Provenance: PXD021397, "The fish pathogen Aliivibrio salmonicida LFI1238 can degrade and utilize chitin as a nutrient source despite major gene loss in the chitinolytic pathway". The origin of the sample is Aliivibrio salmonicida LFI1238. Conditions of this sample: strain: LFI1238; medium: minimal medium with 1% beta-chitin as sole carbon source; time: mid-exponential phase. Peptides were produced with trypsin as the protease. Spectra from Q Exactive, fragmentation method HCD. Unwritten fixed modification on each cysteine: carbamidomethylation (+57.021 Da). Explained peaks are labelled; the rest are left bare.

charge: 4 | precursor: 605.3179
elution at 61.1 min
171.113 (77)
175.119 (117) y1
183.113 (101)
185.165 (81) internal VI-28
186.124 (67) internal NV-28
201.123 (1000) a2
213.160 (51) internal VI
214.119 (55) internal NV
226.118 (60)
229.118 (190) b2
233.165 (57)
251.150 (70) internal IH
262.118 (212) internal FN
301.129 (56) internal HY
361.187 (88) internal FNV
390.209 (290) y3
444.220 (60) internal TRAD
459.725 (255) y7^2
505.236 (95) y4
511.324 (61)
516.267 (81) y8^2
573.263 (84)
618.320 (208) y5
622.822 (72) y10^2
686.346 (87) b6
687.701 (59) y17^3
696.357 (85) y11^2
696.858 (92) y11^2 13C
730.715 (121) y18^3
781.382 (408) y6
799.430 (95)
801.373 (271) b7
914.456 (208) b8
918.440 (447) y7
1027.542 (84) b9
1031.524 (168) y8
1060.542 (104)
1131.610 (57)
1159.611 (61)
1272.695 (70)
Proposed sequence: DLETRADLLFNVIHYLDSQR
Probability correct: 99%
PTMs: none
Molecular formula: C107H168N30O34
Calculated mass: 2417.2339 Da
Mass error: +3.5 ppm
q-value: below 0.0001
Order taken from the database: D1-L2, T4-A6, N11-V12, S18-Q19